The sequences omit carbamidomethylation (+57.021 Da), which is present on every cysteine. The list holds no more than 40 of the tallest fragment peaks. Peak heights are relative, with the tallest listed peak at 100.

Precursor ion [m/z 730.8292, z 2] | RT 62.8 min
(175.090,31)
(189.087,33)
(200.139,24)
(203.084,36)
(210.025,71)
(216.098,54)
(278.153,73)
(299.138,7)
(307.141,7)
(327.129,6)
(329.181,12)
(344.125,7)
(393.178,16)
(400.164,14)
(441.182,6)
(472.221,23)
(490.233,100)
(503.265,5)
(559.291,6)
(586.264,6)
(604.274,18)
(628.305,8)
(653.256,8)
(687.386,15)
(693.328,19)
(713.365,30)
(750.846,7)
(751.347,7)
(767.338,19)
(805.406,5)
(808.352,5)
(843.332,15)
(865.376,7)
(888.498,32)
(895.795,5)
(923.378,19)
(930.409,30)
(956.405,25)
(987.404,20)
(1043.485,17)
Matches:
#1 MASQIYYNPN(deam)MK, 99%
Molecular formula: C64H97N15O20S2 | Calculated mass: 1459.6476 Da | Mass error: -2.5 ppm | Matched intensity: 54% | Bond coverage: 8 of 11 | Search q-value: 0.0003 | Residues the ladder does not order: M1-A2, S3-Q4, M11-K12
Peak labels:
y4	490.233
y2	278.153
internal SQ	216.098
b2	203.084
a2	175.090
y7	930.409
y4-H2O	472.221
y6	767.338
y5	604.274
y8	1043.485
y3	393.178
b4-H2O	400.164
internal SQI	329.181
internal PN(deam)M	344.125
internal NPN(deam)	327.129

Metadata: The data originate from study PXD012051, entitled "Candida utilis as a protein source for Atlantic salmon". The origin of the sample is Salmo salar. Experimental condition: material: blood plasma. Proteolysis: trypsin. The measurements were made on Q Exactive.